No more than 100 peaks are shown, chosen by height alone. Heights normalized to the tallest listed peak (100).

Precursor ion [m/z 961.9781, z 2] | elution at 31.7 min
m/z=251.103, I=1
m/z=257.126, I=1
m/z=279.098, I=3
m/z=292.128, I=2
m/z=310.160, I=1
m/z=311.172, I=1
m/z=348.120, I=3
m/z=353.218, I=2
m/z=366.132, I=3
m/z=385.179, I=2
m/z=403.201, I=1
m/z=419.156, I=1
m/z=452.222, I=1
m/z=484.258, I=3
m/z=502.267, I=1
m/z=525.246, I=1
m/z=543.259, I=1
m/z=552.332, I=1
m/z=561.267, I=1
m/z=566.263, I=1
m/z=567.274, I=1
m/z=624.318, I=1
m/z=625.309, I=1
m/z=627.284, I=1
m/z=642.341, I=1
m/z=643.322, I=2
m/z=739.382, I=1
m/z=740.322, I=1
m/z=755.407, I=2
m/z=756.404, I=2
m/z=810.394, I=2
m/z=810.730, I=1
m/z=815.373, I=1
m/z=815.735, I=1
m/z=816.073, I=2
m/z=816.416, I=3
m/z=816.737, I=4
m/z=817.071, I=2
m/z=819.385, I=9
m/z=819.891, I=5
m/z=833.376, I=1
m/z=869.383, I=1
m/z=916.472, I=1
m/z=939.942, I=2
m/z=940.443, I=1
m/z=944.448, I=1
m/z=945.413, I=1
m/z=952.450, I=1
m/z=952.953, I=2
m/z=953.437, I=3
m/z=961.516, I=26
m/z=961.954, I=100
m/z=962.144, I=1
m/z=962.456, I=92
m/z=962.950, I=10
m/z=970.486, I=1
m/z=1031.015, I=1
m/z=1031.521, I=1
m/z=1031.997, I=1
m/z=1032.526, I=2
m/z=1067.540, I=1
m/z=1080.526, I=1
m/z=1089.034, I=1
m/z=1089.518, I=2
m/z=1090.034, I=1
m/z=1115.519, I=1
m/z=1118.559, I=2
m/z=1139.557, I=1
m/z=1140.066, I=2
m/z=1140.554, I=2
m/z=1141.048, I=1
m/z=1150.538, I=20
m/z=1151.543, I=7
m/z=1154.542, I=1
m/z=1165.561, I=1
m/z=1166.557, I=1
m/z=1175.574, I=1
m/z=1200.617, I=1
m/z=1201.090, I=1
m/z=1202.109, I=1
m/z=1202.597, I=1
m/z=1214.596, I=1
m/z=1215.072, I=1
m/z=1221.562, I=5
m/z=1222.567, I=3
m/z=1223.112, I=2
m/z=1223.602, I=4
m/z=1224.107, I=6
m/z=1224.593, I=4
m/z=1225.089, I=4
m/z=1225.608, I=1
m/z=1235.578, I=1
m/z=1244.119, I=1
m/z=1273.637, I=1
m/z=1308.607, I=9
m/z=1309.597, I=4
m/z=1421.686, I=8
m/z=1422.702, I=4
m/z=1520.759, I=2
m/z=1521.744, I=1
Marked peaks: APAL internal 353.218; b4+ 403.201; b5-H2O+ 484.258; b5+ 502.267; y6+ 740.322; b8-H2O+ 755.407; y10+ 1150.538; y10+ isotope 1151.543; y12+ 1308.607; y13+ 1421.686; y13+ isotope 1422.702; y14+ 1520.759
Putative peptide: GLMTVLSAPALEYGSEER, probability 90%
Chemical formula: C83H135N21O29S; Precursor error: -2.0 ppm; Backbone bonds with an ion: 5 of 17; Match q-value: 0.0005; Neutral mass: 1921.942 Da; Stretches of unproven order: G1-T4, S7-A8, P9-E12, Y13-R18

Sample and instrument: The sample was prepared from Myxococcus xanthus. Recorded for this sample: material: cells; treatment: biotin 100 µM and cephalexin 35 µg/ml; time: 4 h; medium: 1% CTT liquid medium; extract: streptavidin enrichment of biotinylated proteins, on-bead tryptic digest. Enzyme used for proteolysis: trypsin. Mass spectrometer: Orbitrap Exploris 480. Fragmentation method: HCD.